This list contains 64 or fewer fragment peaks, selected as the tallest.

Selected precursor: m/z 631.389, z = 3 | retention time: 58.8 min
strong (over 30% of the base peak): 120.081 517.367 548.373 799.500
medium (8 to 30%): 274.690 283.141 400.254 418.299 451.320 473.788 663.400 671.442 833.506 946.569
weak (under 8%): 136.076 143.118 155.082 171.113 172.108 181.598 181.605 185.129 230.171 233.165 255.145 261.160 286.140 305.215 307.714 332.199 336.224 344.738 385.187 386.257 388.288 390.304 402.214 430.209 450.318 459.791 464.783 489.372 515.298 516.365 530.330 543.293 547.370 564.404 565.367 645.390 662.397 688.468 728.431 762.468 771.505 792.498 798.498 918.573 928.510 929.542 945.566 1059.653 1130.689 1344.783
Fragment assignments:
- 120.081: imm F
- 143.118: internal AV-CO
- 155.082: internal PG
- 171.113: internal AV
- 185.129: internal LA
- 233.165: internal FL-CO
- 261.160: internal FL
- 274.690: y2++
- 283.141: internal PGQ
- 286.140: internal AVD
- 305.215: cleaved tag
- 332.199: internal FLA
- 390.304: a1+
- 418.299: b1+
- 430.209: internal PGQF
- 451.320: y1+
- 489.372: a2+
- 517.367: b2+
- 543.293: internal PGQFL
- 548.373: y2+
- 645.390: y3-H2O+
- 663.400: y3+
- 671.442: b4+
- 762.468: y4+
- 771.505: a5+
- 799.500: b5+
- 833.506: y5+
- 918.573: a6+
- 929.542: b6-NH3+
- 946.569: b6+
- 1059.653: b7+
- 1130.689: b8+
- 1344.783: b10+
Interpretation: [TMTpro]-IVPGQFLAVDPK[TMTpro] - 99%
Modifications: a TMTpro tag on the N-terminus and a TMTpro tag on K12
Matched intensity: 83%
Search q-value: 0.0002
Source protein: Splicing factor 3B subunit 3 (Sf3b3, Q921M3)
Position in protein: 115-126
Species: Mus musculus
Neutral mass: 1891.145 Da
Residues whose order the peaks leave open: P3-G4

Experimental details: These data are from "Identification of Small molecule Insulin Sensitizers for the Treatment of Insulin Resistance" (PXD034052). The specimen is from Mus musculus. Sample details: multiplex: pooled TMTpro-16plex channels of mixed experimental conditions. The peptides come from proteins digested with trypsin. Spectra from Orbitrap Eclipse, fragmentation method HCD.